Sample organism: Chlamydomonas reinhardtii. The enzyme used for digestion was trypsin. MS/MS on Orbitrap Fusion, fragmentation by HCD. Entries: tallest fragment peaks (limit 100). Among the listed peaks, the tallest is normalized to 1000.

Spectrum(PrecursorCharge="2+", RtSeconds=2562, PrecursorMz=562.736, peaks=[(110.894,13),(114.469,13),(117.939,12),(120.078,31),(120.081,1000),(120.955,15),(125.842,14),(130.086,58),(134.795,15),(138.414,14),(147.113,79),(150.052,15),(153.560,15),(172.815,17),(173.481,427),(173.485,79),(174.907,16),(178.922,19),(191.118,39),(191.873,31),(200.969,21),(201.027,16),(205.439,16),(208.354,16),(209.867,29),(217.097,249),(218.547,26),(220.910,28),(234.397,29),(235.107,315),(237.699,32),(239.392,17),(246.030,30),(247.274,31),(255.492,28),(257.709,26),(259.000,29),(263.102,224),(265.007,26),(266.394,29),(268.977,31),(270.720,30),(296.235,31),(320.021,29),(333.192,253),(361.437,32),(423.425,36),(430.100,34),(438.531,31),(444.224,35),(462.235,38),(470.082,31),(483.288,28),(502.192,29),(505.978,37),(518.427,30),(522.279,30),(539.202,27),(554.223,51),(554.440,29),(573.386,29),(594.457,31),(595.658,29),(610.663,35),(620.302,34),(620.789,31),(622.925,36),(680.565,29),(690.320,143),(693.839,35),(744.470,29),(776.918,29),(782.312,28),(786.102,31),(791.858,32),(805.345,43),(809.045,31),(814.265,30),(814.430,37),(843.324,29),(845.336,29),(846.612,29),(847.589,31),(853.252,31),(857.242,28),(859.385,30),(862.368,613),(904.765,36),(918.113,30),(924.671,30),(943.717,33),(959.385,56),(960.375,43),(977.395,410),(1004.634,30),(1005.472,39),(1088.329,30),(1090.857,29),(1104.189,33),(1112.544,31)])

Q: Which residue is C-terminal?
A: K = lysine.

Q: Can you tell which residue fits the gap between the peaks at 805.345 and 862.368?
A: The gap equals 57.023 and corresponds to glycine (G), which has a residue mass of 57.021.

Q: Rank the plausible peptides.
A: FDGDNNEWK (confidence 99%)

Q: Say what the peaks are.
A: 120.081 -> imm F, 862.368 -> y7, 977.395 -> y8, 235.107 -> a2, 333.192 -> y2, 263.102 -> b2, 690.320 -> y5, 147.113 -> y1, 130.086 -> y1-NH3, 959.385 -> y8-H2O, 554.223 -> p-NH3++, 805.345 -> y6, 960.375 -> y8-NH3, 462.235 -> y3, 444.224 -> y3-H2O, 845.336 -> y7-NH3

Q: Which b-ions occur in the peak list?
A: b2.

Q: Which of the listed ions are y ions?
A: y1, y2, y3, y5, y6, y7 and y8.